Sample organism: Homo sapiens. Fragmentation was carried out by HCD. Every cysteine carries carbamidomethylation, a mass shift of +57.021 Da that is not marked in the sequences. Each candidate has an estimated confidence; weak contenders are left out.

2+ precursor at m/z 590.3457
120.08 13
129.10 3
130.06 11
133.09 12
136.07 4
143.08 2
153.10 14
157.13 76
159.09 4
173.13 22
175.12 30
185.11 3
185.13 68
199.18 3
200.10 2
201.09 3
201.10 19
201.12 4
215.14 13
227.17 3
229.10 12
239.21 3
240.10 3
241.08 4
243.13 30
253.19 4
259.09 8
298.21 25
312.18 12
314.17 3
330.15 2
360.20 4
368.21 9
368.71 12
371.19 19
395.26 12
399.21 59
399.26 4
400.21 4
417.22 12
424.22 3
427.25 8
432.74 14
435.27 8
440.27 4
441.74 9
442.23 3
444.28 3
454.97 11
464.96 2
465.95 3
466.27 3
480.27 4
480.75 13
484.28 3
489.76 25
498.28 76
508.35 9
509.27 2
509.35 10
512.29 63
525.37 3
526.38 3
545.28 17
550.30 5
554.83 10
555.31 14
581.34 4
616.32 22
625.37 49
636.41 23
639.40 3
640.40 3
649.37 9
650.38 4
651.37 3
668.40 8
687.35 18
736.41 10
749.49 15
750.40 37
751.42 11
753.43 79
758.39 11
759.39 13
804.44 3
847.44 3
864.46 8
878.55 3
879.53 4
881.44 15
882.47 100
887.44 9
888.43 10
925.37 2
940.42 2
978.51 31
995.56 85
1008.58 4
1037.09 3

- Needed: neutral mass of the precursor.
  With 1.00728 as the proton mass, (m/z − 1.00728) × 2 = 1178.677 Da.

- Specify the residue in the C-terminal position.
  R (arginine).

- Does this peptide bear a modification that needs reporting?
  No.

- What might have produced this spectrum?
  {"AILEQILSHR": "99%"}

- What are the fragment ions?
  - y1+, 175.12
- y2+, 312.18
- y3+, 399.21
- y4+, 512.29
- y5+, 625.37
- y6+, 753.43
- y7+, 882.47
- y7++, 441.74
- y8+, 995.56
- y8++, 498.28
- y9++, 554.83
- b2+, 185.13
- b3+, 298.21
- b4+, 427.25
- b5+, 555.31
- b6+, 668.40
- y6-NH3+, 736.41
- y6-H2O++, 368.21
- y6-NH3++, 368.71
- y7-H2O+, 864.46
- y7-H2O++, 432.74
- b6-H2O+, 650.38
- b6-NH3+, 651.37
- a2+, 157.13
- a4+, 399.26
- a6+, 640.40
- prec-H2O++, 581.34
- int. LS-CO, 173.13
- int. IL-CO, 199.18
- int. LS, 201.12
- int. LE-CO, 215.14
- int. IL, 227.17
- int. LE, 243.13
- int. LEQ, 371.19
- int. ILEQ, 484.28

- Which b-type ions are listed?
  b2, b3, b4, b5 and b6.

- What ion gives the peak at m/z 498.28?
  m/z 498.28 is identified as y8++, representing the last 8 residues (LEQILSHR), charge 2+.

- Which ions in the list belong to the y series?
  y1, y2, y3, y4, y5, y6, y7, y8 and y9.